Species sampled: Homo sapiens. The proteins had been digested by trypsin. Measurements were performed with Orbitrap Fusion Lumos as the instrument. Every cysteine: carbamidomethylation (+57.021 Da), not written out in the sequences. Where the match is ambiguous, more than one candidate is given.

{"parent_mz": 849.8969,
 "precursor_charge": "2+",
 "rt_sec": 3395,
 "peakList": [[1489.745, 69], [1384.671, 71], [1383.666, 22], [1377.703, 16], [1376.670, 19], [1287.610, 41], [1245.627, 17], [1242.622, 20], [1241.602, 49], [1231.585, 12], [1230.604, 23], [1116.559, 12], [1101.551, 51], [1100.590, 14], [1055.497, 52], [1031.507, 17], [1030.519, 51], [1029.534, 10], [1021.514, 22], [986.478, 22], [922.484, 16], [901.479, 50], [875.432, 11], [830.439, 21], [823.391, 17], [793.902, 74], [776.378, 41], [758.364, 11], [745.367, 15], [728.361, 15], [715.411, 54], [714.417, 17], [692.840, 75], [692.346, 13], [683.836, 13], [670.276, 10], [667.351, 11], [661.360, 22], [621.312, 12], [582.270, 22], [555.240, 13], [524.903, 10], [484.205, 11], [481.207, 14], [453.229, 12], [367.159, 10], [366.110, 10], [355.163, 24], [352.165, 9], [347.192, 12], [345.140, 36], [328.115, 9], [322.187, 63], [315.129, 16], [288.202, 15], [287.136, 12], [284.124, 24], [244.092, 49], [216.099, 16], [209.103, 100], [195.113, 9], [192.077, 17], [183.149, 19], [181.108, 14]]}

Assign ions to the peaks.
288.202 is y(2) +LR, 715.411 is y(7), 830.439 is y(8) +D, 901.479 is y(9) +A, 1030.519 is y(10) +E, 1101.551 is y(11) +A, 1230.604 is y(12) +E, 1287.610 is y(13) +G, 1384.671 is y(14) +P, 692.840 is y(14)^2, 728.361 is y(15)^2 +A, 244.092 is b(3) +AGD, 315.129 is b(4) +A, 683.836 is y(14)-H2O^2, 216.099 is a(3), 287.136 is a(4), 284.124 is internal DAP, 355.163 is internal APGE, 484.205 is internal PGEAE, 555.240 is internal PGEAEA

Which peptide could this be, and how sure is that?
AGDAPGEAEADGAGLQ[+0.9840]LR
P(correct): 95%

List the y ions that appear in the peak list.
y2, y7, y8, y9, y10, y11, y12, y13, y14 and y15.

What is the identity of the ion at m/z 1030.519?
The peak at m/z 1030.519 comes from y(10), that is, the last 10 residues (EADGAGLQLR), charge 1+.

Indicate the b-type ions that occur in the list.
b3 and b4.

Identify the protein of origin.
Monocarboxylate transporter 3 (SLC16A8, O95907), residues 213 to 230.